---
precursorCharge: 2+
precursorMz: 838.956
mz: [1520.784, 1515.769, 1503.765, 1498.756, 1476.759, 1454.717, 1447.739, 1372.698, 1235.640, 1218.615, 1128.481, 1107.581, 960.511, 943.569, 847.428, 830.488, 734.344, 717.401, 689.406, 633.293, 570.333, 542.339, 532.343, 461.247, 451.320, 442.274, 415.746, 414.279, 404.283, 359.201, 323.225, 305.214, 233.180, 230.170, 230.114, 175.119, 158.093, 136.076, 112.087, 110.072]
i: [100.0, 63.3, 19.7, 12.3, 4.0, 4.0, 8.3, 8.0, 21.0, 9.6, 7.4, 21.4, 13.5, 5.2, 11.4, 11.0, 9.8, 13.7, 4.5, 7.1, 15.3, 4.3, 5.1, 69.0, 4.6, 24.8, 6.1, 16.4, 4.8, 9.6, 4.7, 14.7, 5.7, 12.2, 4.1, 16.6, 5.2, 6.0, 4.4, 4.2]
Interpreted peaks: y(1) +R 175.12, y(4) +TQG 461.25, y(6) +GD 633.29, y(7) +T 734.34, y(8) +L 847.43, y(9) +L 960.51, y(10) +F 1107.58, y(11) +Q 1235.64, b(1) +(tmtpro)-H 442.27, b(2) +Q 570.33, b(3) +F 717.40, b(4) +L 830.49, b(5) +L 943.57, y(1)-NH3 158.09, y(11)-NH3 1218.62, a(1) 414.28, a(2) 542.34, a(3) 689.41, int TQ 230.11, imm(H) 110.07, imm(R-NH3) 112.09, intact tag 305.21
Possible sequences:
* (tmtpro)-HQFLLTGDTQGR (very high, 99%)
Calculated monoisotopic mass: 1675.8967 Da | Intensity explained: 52% | Bond coverage: 8 of 11 | Protein: Alpha-1B-glycoprotein (A1BG, P04217) | Species: Homo sapiens | Residues whose order the peaks leave open: G7-D8, T9-G11

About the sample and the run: Biological source: Homo sapiens. The digest was prepared with trypsin. Acquired on Q Exactive HF-X. Fragment peaks have been charge-reduced to 1+ wherever their charge could be determined.